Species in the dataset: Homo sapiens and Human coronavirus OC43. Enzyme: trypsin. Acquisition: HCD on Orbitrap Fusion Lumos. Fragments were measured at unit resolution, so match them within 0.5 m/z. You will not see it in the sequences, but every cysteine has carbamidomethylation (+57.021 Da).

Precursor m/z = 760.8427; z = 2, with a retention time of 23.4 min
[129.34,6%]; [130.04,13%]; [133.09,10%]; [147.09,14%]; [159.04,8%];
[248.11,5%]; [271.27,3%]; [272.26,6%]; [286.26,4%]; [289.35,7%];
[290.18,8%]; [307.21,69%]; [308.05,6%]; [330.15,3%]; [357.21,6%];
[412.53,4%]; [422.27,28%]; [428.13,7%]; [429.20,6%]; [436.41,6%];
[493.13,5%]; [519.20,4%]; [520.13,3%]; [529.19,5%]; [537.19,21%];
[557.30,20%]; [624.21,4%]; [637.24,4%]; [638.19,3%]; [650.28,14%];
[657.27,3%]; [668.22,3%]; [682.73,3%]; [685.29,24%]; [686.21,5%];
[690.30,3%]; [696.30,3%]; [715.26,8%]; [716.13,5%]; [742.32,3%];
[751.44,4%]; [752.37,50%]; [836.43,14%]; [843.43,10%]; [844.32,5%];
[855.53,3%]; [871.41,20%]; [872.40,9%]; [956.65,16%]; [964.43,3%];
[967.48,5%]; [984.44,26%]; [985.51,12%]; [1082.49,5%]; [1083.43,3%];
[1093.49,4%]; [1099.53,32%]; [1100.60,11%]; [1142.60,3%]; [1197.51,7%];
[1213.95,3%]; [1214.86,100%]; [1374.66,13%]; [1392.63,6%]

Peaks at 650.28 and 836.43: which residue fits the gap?
The observed gap, 186.15, agrees with the residue mass of tryptophan (W), 186.08.

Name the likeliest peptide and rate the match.
REAAEQWLDDCK (confident)

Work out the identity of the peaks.
147.09 -> y1, 307.21 -> y2, 422.27 -> y3, 537.19 -> y4, 650.28 -> y5, 836.43 -> y6, 964.43 -> y7, 1093.49 -> y8, 682.73 -> y11 2+, 286.26 -> b2, 357.21 -> b3, 428.13 -> b4, 557.30 -> b5, 685.29 -> b6, 871.41 -> b7, 984.44 -> b8, 1099.53 -> b9, 1374.66 -> b11, 130.04 -> y1-NH3, 290.18 -> y2-NH3, 519.20 -> y4-H2O, 668.22 -> b6-NH3, 967.48 -> b8-NH3, 1082.49 -> b9-NH3, 1197.51 -> b10-NH3, 529.19 -> a5, 843.43 -> a7, 159.04 -> W immonium, 686.21 -> b6 isotope, 872.40 -> b7 isotope, 985.51 -> b8 isotope, 1083.43 -> b9-NH3 isotope, 1100.60 -> b9 isotope

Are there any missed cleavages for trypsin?
The enzyme failed to cut after R1, giving a count of 1.

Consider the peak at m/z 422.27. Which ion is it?
The identity of the m/z 422.27 peak is y3: the last 3 residues (DCK), charge 1+.

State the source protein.
Protein furry homolog-like (FRYL, O94915, Homo sapiens), residues 2793 to 2804.